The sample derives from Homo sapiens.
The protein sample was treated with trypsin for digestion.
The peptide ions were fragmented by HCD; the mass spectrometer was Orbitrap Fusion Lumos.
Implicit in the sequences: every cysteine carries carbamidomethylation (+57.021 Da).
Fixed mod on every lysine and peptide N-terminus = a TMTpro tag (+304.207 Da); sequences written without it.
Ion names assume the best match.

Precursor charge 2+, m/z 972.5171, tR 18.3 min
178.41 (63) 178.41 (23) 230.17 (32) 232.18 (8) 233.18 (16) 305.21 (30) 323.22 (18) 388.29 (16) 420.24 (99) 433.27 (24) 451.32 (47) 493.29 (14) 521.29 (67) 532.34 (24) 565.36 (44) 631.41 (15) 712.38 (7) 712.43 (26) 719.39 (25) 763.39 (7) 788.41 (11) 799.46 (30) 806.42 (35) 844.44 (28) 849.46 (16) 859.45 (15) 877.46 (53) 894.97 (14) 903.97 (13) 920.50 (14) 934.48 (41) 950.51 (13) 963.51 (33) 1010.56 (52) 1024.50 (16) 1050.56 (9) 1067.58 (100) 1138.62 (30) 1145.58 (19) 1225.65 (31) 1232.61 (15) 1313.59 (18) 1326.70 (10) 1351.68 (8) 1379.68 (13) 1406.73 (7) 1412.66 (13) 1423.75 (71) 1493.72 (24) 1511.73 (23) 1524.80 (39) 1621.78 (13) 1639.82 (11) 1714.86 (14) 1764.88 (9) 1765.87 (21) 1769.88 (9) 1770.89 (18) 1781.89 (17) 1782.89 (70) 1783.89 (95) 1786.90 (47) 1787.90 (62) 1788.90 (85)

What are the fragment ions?
m/z 1067.58: y7
m/z 420.24: b1
m/z 1423.75: y11
m/z 521.29: b2
m/z 877.46: b6
m/z 1010.56: y6
m/z 451.32: y1
m/z 565.36: y2
m/z 934.48: b7
m/z 1524.80: y12
m/z 806.42: b5
m/z 963.51: precursor-H2O^2+
m/z 1225.65: y9
m/z 1138.62: y8
m/z 799.46: y4
m/z 305.21: whole tag
m/z 712.43: y3
m/z 719.39: b4
m/z 1493.72: b12
m/z 1145.58: b9
m/z 849.46: a6
m/z 1232.61: b10
m/z 859.45: b6-H2O
m/z 493.29: a2
m/z 1379.68: b11
m/z 788.41: b5-H2O
m/z 1326.70: y10
m/z 1050.56: y7-NH3
m/z 1351.68: a11
m/z 1406.73: y11-NH3
m/z 712.38: y11^2+

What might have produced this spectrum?
DTPTSAGPNSFNK
Conf.: near certain, 99%

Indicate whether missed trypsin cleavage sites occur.
Missed sites: 0.

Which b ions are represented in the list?
b1, b2, b4, b5, b6, b7, b9, b10, b11 and b12.

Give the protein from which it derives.
PEST proteolytic signal-containing nuclear protein (PCNP, Q8WW12), residues 138 to 150.

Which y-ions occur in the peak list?
y1, y2, y3, y4, y6, y7, y8, y9, y10, y11 and y12.